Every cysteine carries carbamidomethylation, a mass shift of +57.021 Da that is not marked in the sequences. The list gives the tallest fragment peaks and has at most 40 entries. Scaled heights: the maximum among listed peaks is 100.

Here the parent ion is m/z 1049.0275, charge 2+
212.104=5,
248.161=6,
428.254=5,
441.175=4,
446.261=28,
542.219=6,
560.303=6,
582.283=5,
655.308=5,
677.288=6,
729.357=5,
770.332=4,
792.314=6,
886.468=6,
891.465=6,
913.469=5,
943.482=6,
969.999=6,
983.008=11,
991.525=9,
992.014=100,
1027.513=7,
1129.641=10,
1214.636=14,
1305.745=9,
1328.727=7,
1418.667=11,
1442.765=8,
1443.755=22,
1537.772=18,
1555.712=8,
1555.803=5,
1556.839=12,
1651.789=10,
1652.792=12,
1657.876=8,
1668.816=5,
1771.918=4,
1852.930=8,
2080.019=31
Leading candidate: unidentified
Observed mass: 2096.040 Da

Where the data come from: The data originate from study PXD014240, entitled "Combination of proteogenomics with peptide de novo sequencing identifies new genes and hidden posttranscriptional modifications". Sampled organism(s): Sordaria macrospora. Recorded for this sample: strain: R19027 (wild type); genotype: wild type; genome: PRJNA391581; material: mycelium; time: 7 days; medium: BMM liquid medium; method: trypsin digestion, pH 8. Enzymatic digestion was performed using trypsin.